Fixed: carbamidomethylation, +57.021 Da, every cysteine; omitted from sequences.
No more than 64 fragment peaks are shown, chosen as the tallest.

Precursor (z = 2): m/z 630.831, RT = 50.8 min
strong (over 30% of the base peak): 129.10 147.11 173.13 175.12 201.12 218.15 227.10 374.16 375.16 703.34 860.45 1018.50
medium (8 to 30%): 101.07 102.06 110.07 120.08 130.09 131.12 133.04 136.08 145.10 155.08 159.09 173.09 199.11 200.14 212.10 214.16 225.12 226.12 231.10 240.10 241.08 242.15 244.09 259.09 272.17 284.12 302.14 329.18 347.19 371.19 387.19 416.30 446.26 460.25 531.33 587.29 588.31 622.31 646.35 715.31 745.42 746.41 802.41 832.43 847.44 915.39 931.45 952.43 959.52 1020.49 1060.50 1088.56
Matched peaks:
y1 +R 175.12
y3 +IK 416.30
y4 +D 531.33
y5 +D 646.35
y6 +V 745.42
y7 +D 860.45
y8 +V 959.52
y9 +E 1088.56
b2 +AT 173.09
b3 +E 302.14
b2-18 155.08
b3-18 284.12
a2 145.10
precursor-17^2 622.31
immonium E 102.06
Candidate: ATEVDVDDIKR
Probability correct: 90%
PTMs: none
Chemical formula: C52H89N15O21
Theoretical neutral mass: 1259.6357 Da
Share of listed intensity explained: 25%
Bonds covered: 8 of 10
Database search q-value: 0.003
Protein: RuvB-like helicase (DPMN_053631, A0A9D4CNQ9)
Precursor neutral mass: 1259.647 Da
Residues the ladder does not order: A1-T2, I9-K10

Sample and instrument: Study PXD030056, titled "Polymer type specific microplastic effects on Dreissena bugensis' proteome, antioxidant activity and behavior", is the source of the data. Taxon: Dreissena rostriformis bugensis. Digestive gland lysed in urea/thiourea/CHAPS buffer, sonicated, reduced, alkylated and trypsin-digested in solution; nano-LC on PepMap C18 (50 cm) with 170 min gradient; Q Exactive HF-X data-dependent acquisition, top 15. Experimental condition: material: digestive gland. Protease: trypsin. The instrument in this experiment was Q Exactive HF-X.